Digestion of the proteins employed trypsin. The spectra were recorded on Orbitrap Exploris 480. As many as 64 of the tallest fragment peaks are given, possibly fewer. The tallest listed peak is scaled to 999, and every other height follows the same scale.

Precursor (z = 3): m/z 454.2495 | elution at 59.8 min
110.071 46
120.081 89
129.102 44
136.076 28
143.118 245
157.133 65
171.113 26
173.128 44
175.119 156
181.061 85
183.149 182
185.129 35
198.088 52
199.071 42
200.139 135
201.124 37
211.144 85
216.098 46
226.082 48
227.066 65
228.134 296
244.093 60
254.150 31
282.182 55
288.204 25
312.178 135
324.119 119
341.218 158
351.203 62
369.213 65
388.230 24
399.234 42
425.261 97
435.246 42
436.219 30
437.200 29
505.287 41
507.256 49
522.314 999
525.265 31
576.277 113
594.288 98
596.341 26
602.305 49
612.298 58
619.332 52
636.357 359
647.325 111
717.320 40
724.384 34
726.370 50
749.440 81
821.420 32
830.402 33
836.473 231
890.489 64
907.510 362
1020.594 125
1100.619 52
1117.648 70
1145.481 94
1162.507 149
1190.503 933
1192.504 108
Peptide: QDPLASLNPLHR, near certain, 99%
PTMs: none
Monoisotopic mass: 1359.7259 Da
Precursor mass error: +0.6 ppm
Share of listed intensity explained: 63%
Observed mass: 1359.727 Da
Peptide ends: one end was not made by the enzyme
Residues the ladder does not order: Q1-D2
Peak identities:
110.071 46 imm(H)
120.081 89 unknown
129.102 44 unknown
136.076 28 unknown
143.118 245 unknown
157.133 65 LA-CO internal
171.113 26 unknown
173.128 44 SL-CO internal
175.119 156 y1
181.061 85 unknown
183.149 182 PL-CO internal
185.129 35 LA internal
198.088 52 unknown
199.071 42 unknown
200.139 135 LN-CO internal
201.124 37 SL internal
211.144 85 PL internal
216.098 46 a2
226.082 48 b2-H2O
227.066 65 b2-NH3
228.134 296 LN internal
244.093 60 b2
254.150 31 unknown
282.182 55 PLA internal
288.204 25 unknown
312.178 135 y2
324.119 119 b3-NH3
341.218 158 unknown
351.203 62 unknown
369.213 65 PLAS internal
388.230 24 unknown
399.234 42 unknown
425.261 97 y3
435.246 42 unknown
436.219 30 b4-H2O
437.200 29 b4-NH3
505.287 41 y4-NH3
507.256 49 b5-H2O
522.314 999 y4
525.265 31 b5
576.277 113 unknown
594.288 98 b6-H2O
596.341 26 PLASLN internal
602.305 49 unknown
612.298 58 b6
619.332 52 y5-NH3
636.357 359 y5
647.325 111 unknown
717.320 40 unknown
724.384 34 unknown
726.370 50 unknown
749.440 81 y6
821.420 32 b8-H2O
830.402 33 unknown
836.473 231 y7
890.489 64 y8-NH3
907.510 362 y8
1020.594 125 y9
1100.619 52 y10-NH3
1117.648 70 y10
1145.481 94 unknown
1162.507 149 unknown
1190.503 933 unknown
1192.504 108 unknown